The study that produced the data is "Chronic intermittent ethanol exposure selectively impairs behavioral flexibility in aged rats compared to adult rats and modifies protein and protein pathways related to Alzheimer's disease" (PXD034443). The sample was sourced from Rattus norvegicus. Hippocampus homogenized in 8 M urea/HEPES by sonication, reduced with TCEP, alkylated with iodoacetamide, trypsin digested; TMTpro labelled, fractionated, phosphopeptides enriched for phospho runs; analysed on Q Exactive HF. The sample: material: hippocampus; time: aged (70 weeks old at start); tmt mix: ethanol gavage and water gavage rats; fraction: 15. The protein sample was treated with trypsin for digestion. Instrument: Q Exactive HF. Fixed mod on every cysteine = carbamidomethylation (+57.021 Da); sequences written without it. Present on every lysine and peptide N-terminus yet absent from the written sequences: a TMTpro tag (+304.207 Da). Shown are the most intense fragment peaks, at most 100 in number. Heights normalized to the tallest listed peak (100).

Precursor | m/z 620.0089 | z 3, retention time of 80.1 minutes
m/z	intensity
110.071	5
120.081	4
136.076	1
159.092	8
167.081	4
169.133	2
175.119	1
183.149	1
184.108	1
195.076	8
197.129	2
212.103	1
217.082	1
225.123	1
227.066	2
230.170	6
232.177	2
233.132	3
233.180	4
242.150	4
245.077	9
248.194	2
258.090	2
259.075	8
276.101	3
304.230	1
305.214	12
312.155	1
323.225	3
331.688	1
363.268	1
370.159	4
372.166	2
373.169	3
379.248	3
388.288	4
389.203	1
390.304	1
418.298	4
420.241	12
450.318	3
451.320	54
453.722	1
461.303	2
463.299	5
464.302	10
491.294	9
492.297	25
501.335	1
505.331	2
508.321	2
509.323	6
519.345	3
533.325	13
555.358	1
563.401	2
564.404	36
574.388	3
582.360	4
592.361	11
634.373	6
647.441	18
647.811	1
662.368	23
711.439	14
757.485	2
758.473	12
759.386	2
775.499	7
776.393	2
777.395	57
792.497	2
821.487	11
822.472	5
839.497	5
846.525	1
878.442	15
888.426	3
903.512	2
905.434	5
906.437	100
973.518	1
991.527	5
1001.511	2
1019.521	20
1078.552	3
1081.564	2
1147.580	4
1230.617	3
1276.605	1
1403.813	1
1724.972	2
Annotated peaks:
451.32 → y1
564.40 → y2
711.44 → y3
839.50 → y4
420.24 → b1
533.33 → b2
662.37 → b3
777.40 → b4
906.44 → b5
1019.52 → b6
1147.58 → b7
647.44 → y3-CH4SO
775.50 → y4-CH4SO
821.49 → y4-H2O
822.47 → y4-NH3
759.39 → b4-H2O
888.43 → b5-H2O
1001.51 → b6-H2O
1230.62 → b8-CH4SO
1276.61 → b8-H2O
505.33 → a2
634.37 → a3
878.44 → a5
991.53 → a6
217.08 → int(ED-CO)
227.07 → int(ED-H2O)
242.15 → int(IQ)
245.08 → int(ED)
276.10 → int(QM[Oxidation])
305.21 → cleaved tag
Candidate: DLEDEIQM[Oxidation]LK [99%]
Mods: oxidation on M8
Intensity explained: 67%
Bond coverage: 9 of 9
Precursor neutral mass: 1857.005 Da